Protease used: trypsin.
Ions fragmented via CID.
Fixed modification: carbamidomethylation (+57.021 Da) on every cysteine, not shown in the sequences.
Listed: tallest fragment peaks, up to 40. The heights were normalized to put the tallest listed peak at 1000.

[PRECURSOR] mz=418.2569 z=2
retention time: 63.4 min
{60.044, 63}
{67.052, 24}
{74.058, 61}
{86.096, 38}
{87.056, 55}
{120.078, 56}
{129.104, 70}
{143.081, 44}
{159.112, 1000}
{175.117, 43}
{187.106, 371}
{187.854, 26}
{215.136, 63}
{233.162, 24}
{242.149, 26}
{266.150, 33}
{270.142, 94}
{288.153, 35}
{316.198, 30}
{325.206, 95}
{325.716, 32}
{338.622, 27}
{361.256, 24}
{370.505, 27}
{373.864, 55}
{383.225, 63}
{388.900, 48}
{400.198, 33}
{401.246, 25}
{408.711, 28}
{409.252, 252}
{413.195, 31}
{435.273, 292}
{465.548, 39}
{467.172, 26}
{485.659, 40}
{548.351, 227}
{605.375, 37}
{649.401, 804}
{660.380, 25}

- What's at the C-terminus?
  R = arginine.

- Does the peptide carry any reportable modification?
  No modification to report.

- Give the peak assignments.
  a1 at 60.044, immonium L/I at 86.096, immonium F at 120.078, a2 at 159.112, y1 at 175.117, b2 at 187.106, internal TL at 215.136, b3-H2O at 270.142, b3 at 288.153, y5-H2O++ at 316.198, y5++ at 325.206, b4-H2O at 383.225, b4 at 401.246, p-H2O++ at 409.252, y3 at 435.273, y4 at 548.351, y5 at 649.401

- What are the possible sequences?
  - SVTLFLR: fairly high

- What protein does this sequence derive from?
  Thermosome subunit (E6P09_06720, A0A4P8P7U9), residues 365 to 371 (other genes whose proteins hold it: 1).

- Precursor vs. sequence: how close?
  The theoretical value, m/z 418.2554, yields a relative error of +3.5 ppm.